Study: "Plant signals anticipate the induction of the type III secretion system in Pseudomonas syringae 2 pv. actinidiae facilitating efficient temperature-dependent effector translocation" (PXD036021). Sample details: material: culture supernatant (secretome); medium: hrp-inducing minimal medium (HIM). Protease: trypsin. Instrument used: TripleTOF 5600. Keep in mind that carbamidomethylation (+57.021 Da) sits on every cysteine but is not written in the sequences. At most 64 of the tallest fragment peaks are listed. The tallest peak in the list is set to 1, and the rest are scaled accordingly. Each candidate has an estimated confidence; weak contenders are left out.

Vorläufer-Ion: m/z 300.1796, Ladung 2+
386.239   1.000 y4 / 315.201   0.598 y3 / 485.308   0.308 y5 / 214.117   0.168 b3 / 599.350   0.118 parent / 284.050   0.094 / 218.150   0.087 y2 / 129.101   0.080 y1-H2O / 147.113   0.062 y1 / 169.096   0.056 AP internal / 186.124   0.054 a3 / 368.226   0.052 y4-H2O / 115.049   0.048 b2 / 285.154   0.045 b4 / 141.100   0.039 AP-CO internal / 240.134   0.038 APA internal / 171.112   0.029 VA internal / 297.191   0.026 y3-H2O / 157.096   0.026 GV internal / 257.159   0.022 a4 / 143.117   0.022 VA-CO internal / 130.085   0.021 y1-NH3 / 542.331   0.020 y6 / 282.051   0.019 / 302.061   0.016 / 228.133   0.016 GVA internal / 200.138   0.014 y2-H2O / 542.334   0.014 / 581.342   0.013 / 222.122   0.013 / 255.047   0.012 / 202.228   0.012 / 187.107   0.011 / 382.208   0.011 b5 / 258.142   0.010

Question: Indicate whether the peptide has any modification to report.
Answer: None.

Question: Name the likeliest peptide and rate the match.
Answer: GGVAPAK
ID confidence: near certain, 99%
Not ruled out: none